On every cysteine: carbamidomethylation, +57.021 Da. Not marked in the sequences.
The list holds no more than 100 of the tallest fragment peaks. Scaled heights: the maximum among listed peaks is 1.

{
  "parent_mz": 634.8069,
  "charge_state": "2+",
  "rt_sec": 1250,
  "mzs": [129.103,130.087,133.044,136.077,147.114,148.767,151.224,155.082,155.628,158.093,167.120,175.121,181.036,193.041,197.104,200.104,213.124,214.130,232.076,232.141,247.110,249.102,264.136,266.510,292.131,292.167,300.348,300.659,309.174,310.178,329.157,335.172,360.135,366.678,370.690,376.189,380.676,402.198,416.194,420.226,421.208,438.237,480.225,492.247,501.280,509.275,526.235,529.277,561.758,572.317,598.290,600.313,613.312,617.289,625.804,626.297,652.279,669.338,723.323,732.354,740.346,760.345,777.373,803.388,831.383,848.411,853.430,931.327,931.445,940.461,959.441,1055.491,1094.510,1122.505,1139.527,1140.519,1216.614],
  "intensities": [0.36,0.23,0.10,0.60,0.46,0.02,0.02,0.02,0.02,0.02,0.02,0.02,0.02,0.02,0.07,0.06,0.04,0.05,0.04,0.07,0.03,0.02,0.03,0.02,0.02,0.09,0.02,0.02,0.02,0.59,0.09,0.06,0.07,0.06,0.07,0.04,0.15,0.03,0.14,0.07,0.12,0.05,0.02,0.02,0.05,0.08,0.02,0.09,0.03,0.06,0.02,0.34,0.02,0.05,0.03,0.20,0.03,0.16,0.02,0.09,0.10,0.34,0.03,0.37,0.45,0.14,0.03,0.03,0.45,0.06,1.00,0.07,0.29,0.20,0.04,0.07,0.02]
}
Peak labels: 129.103 [y1-H2O], 130.087 [y1-NH3], 133.044 [Imm-C(cam)], 136.077 [Imm-Y], 147.114 [y1], 197.104 [b2-NH3], 200.104 [int(AQ)], 214.130 [b2], 232.076 [int(AC)], 264.136 [int(QY-CO)], 292.131 [int(QY)], 292.167 [y2-H2O], 300.659 [b6 2+], 310.178 [y2], 329.157 [b3], 360.135 [int(CAQ)], 380.676 [b7 2+], 416.194 [b4], 420.226 [y3-H2O], 421.208 [y3-NH3], 438.237 [y3], 480.225 [b9 2+], 492.247 [y4-NH3], 501.280 [a5], 509.275 [y4], 529.277 [b5], 561.758 [b10 2+], 572.317 [a6], 600.313 [b6], 625.804 [precursor-H2O 2+], 626.297 [precursor-NH3 2+], 652.279 [y5-NH3], 723.323 [y6-NH3], 732.354 [a7], 740.346 [y6], 760.345 [b7], 803.388 [a8], 831.383 [b8], 853.430 [y7], 931.445 [a9], 940.461 [y8], 959.441 [b9], 1055.491 [y9], 1094.510 [a10], 1122.505 [b10]
Sequences that fit:
1. GRDSLACAQYK	0.99
Mods: only the fixed ones; Mass error: +1.0 ppm; Intensity explained: 86%; Bond coverage: 9 of 10; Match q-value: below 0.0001; From protein: Longitudinals lacking protein, isoforms F/I/K/T-like isoform X4 (LOC113498135, A0A7E5VZX1); Residues: 322-332; Protein's organism: Trichoplusia ni; Order taken from the database: G1-R2

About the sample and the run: Sample from Trichoplusia ni. Digestion of the proteins employed trypsin. The measurements used Orbitrap Exploris 480 as the mass spectrometer and HCD for fragmentation.